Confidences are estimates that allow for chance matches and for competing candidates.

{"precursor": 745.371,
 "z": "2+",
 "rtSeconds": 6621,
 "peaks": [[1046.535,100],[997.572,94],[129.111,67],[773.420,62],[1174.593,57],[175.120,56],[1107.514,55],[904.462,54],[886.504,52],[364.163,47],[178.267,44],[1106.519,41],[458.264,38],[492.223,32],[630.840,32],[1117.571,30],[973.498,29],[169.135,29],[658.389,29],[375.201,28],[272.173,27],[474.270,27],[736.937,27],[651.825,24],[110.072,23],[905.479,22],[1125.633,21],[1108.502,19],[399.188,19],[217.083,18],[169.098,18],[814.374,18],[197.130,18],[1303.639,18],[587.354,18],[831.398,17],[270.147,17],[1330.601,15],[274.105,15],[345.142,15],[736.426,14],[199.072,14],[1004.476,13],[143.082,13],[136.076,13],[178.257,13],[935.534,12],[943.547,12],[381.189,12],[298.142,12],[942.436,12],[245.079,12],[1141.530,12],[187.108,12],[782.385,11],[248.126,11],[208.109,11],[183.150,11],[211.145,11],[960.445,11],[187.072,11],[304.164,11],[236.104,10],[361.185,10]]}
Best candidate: VSEGAC(cam)LDAIVAER (very high)
Mods: carbamidomethylation on C6 | Intensity explained: 34% | Bond coverage: 12 of 13 | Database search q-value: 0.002 | Source protein: Pyrophosphate--fructose 6-phosphate 1-phosphotransferase (pfk, Q2K6A6) | Residues: 265-278 | Observed mass: 1488.727 Da | Peptide ends: one end was not made by the enzyme | Order not fixed by the main ion series: V1-S2
Peak labels:
b2-H2O 169.098
y1 175.120
b2 187.108
int SEG 274.105
b3-H2O 298.142
y2 304.164
int SEGA 345.142
y3 375.201
y4 474.270
y5 587.354
y6 658.389
y7 773.420
y8 886.504
y9 1046.535
y10 1117.571
y11 1174.593
y12 1303.639

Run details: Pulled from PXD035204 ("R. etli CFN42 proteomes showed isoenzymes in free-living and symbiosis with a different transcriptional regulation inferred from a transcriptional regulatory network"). Taxon: Rhizobium etli CFN 42. Sample conditions: strain: CFN42; material: bacteroids from root nodules; setting: symbiosis with Phaseolus vulgaris; time: 18 days post-inoculation. The sample was digested using trypsin. Measured on LTQ (HCD).